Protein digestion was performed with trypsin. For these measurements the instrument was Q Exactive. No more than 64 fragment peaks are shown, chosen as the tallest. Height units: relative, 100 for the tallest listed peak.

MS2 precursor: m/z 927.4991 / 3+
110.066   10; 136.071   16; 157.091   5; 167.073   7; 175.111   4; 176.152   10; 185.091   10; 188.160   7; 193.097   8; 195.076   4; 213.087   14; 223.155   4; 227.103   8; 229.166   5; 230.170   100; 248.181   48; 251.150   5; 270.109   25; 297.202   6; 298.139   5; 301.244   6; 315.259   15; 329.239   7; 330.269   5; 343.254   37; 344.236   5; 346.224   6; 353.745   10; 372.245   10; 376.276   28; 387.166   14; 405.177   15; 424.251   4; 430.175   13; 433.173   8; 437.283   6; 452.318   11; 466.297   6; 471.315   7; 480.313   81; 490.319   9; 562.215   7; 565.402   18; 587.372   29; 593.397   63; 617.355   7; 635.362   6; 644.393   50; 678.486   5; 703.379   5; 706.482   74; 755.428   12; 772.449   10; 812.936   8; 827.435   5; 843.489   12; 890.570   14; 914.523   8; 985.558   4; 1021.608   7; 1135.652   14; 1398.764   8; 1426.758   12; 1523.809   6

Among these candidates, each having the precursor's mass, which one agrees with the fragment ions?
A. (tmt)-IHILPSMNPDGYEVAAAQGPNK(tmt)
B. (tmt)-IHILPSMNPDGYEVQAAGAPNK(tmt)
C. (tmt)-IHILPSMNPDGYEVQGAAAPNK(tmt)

(tmt)-IHILPSMNPDGYEVAAAQGPNK(tmt) (A). A count of matched b and y ions gives 17 for A, 13 for B and 13 for C.

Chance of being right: 0.99
Matched peaks:
y(1) 376.276
y(2) 490.319
y(3) 587.372
y(4) 644.393
y(5) 772.449
y(6) 843.489
y(7) 914.523
y(8) 985.558
b(1) 343.254
b(2) 480.313
b(3) 593.397
b(3)²⁺ 297.202
b(4) 706.482
b(4)²⁺ 353.745
b(6) 890.570
b(7) 1021.608
b(8) 1135.652
y(5)-NH3 755.428
a(1) 315.259
a(2) 452.318
a(3) 565.402
a(4) 678.486
int(PS) 185.091
int(PD) 213.087
int(HI-CO) 223.155
int(HI) 251.150
int(PDG) 270.109
int(PSMN) 430.175
int(PDGY) 433.173
int(PDGYE) 562.215
cleaved tag 230.170